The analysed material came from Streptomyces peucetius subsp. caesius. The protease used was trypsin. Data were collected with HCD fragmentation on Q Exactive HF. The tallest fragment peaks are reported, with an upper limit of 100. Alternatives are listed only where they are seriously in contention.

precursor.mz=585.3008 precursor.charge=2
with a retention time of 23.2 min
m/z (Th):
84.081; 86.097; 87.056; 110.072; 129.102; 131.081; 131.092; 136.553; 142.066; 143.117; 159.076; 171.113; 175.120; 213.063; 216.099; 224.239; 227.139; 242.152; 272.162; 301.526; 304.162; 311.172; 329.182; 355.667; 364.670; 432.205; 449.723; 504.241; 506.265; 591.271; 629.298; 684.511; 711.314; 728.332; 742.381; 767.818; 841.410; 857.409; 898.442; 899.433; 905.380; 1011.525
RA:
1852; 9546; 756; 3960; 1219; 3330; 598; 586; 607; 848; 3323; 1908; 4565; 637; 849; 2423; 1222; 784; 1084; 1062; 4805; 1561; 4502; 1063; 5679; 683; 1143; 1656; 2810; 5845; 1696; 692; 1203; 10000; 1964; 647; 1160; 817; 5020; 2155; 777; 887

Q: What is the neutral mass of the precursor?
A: By the relation M = (m/z − 1.00728) × 2, M is 1168.587 Da.

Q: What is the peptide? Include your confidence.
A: SALGIHSAEER, 0.99

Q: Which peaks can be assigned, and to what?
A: {"175.12": "y1 +R", "304.16": "y2 +E", "504.24": "y4 +AE", "591.27": "y5 +S", "728.33": "y6 +H", "364.67": "y6++", "841.41": "y7 +I", "898.44": "y8 +G", "449.72": "y8++", "1011.53": "y9 +L", "506.27": "y9++", "159.08": "b2 +SA", "272.16": "b3 +L", "329.18": "b4 +G", "711.31": "y6-NH3", "355.67": "y6-H2O++", "311.17": "b4-H2O", "131.08": "a2", "143.12": "int(LG-CO)", "171.11": "int(LG)", "242.15": "int(ALG)", "86.10": "imm L/I", "110.07": "imm H"}

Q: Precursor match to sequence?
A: The deviation from the calculated m/z of 585.2991 is +2.9 ppm.

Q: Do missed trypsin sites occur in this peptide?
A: Zero missed sites.

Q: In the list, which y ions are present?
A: y1, y2, y4, y5, y6, y7, y8 and y9.